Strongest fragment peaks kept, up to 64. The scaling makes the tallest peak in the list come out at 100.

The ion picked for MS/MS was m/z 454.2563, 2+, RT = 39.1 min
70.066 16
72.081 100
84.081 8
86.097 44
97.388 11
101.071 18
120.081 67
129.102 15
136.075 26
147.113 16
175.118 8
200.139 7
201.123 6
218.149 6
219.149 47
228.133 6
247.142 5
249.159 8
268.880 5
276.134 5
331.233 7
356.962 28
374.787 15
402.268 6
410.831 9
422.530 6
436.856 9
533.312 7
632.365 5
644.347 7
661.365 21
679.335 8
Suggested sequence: VFQMALAK
ID confidence: 99%
Modified residues: none
Backbone bonds with an ion: 6 of 7
Source protein: General negative regulator of transcription subunit 1 (CDC39, P25655)
Taxon: Saccharomyces cerevisiae
Neutral mass: 906.498 Da
Order taken from the database: V1-F2
Peak annotations: imm V (72.08) | imm K-NH3 (84.08) | imm L/I (86.10) | imm Q (101.07) | imm F (120.08) | y1-H2O (129.10) | y1 (147.11) | y2-H2O (200.14) | y2-NH3 (201.12) | y2 (218.15) | a2 (219.15) | b2 (247.14) | internal-FQ (276.13) | y3 (331.23) | y4 (402.27) | y5 (533.31) | y6-NH3 (644.35) | y6 (661.37)

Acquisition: This one is from Saccharomyces cerevisiae. Recorded for this sample: strain: BY4741; material: cells; genotype: MAK3-protein A tagged; treatment: bait Mak3p (NatC); extract: IgG affinity purification of translating ribosomes (sel-TRAP). Protein cleavage by trypsin. Fragmentation: HCD; instrument: Q Exactive.